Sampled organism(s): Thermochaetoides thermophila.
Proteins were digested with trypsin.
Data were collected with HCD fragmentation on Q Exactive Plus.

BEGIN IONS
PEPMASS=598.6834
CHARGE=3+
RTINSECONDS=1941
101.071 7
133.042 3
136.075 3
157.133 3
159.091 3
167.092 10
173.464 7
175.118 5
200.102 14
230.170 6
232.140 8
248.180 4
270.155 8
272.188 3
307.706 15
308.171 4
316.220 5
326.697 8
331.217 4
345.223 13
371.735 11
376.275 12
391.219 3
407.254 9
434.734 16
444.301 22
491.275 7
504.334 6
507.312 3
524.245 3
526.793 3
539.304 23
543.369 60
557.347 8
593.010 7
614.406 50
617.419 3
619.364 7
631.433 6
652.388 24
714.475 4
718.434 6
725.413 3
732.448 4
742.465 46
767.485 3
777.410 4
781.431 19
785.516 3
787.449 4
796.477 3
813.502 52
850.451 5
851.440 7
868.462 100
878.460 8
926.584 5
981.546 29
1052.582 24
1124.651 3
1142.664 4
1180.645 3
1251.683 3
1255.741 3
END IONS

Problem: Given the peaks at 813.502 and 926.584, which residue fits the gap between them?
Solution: With a residue mass of 113.084, leucine or isoleucine (L/I) matches the gap of 113.082.

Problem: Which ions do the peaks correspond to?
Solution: 175.12 is y1 +R, 232.14 is y2 +G, 345.22 is y3 +L, 539.30 is y4 +H(cam), 270.16 is y4++, 652.39 is y5 +L, 326.70 is y5++, 781.43 is y6 +E, 391.22 is y6++, 868.46 is y7 +S, 434.73 is y7++, 981.55 is y8 +I, 491.28 is y8++, 1052.58 is y9 +A, 526.79 is y9++, 1180.65 is y10 +Q, 1251.68 is y11 +A, 331.22 is b1 +(tmt)-T, 444.30 is b2 +L, 543.37 is b3 +V, 614.41 is b4 +A, 742.47 is b5 +Q, 813.50 is b6 +A, 926.58 is b7 +I, 1142.66 is b9 +SE, 1255.74 is b10 +L, 725.41 is b11++ +H(cam), 850.45 is y7-H2O, 851.44 is y7-NH3, 796.48 is b6-NH3, 1124.65 is b9-H2O, 714.48 is a5, 593.01 is p-NH3+++, 200.10 is internal-AQ, 308.17 is internal-LH(cam), 524.25 is internal-SELH(cam), 101.07 is immonium Q, 230.17 is tag ion

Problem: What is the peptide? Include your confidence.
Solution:
- (tmt)-TLVAQAISELH(cam)LGR	90%